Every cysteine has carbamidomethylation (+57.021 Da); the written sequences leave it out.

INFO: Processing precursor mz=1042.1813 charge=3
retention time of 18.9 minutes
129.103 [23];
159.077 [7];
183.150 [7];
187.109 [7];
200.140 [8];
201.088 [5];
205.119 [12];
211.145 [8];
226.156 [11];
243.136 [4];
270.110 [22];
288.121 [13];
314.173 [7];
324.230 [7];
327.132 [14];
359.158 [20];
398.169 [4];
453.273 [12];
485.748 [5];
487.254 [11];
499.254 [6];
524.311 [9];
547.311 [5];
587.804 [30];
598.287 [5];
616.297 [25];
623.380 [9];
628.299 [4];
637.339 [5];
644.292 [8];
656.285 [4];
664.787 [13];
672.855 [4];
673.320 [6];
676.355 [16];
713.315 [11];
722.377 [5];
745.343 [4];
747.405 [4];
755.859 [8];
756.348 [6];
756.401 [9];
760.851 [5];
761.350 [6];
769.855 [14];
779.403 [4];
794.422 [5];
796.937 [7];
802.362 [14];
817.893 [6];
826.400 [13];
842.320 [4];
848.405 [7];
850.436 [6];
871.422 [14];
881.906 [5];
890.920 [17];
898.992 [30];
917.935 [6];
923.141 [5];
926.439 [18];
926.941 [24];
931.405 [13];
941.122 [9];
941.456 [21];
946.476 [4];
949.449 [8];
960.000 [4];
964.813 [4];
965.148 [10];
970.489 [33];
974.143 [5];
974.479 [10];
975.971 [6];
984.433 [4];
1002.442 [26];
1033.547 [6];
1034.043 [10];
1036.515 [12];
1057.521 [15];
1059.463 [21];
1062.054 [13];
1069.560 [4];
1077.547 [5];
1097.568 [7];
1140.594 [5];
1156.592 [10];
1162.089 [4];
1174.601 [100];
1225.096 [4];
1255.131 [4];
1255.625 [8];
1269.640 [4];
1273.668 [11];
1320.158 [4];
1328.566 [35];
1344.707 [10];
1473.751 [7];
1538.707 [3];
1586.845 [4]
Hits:
  ASEAKEGEEAGPGDPLLEAVPKTGDEKDVSV | 99%
Mods: none
Calculated monoisotopic mass: 3123.5095 Da
Precursor mass error: +4.0 ppm
From protein: Hsp90 co-chaperone Cdc37 (CDC37, Q16543)
Order not fixed by the main ion series: A1-S2, P12-D14, G24-D25, K27-V29, S30-V31
Peak labels: 205.119 -> y2, 547.311 -> y5, 676.355 -> y6, 848.405 -> y8, 949.449 -> y9, 1077.547 -> y10, 1174.601 -> y11, 587.804 -> y11²⁺, 1273.668 -> y12, 637.339 -> y12²⁺, 1344.707 -> y13, 672.855 -> y13²⁺, 1473.751 -> y14, 1586.845 -> y15, 898.992 -> y17²⁺, 1033.547 -> y20²⁺, 1062.054 -> y21²⁺, 1097.568 -> y22²⁺, 1162.089 -> y23²⁺, 1255.131 -> y25²⁺, 946.476 -> y28³⁺, 159.077 -> b2, 288.121 -> b3, 359.158 -> b4, 487.254 -> b5, 616.297 -> b6, 673.320 -> b7, 802.362 -> b8, 931.405 -> b9, 1002.442 -> b10, 1059.463 -> b11, 1328.566 -> b14, 664.787 -> b14²⁺, 713.315 -> b15²⁺, 1538.707 -> b16, 769.855 -> b16²⁺, 826.400 -> b17²⁺, 890.920 -> b18²⁺, 926.439 -> b19²⁺, 975.971 -> b20²⁺, 1225.096 -> b25²⁺, 187.109 -> y2-H2O, 1156.592 -> y11-H2O, 270.110 -> b3-H2O, 598.287 -> b6-H2O, 984.433 -> b10-H2O, 760.851 -> b16-H2O²⁺, 761.350 -> b16-NH3²⁺, 817.893 -> b17-NH3²⁺, 881.906 -> b18-H2O²⁺, 1036.515 -> p-NH3³⁺, 183.150 -> internal-PL-CO, 200.140 -> internal-AK, 201.088 -> internal-EA, 211.145 -> internal-PL, 226.156 -> internal-PK, 243.136 -> internal-LE, 314.173 -> internal-LEA, 324.230 -> internal-PLL, 327.132 -> internal-GPGD, 453.273 -> internal-PLLE, 499.254 -> internal-PKTGD, 524.311 -> internal-PLLEA, 623.380 -> internal-PLLEAV, 628.299 -> internal-PKTGDE, 926.941 -> b19²⁺ 13C, 1034.043 -> y20²⁺ 13C, 1255.625 -> y25²⁺ 13C

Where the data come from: Derived from Homo sapiens. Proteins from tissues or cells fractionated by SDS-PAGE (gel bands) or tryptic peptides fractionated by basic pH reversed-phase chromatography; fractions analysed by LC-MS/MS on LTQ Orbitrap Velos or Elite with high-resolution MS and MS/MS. Fragmentation | HCD.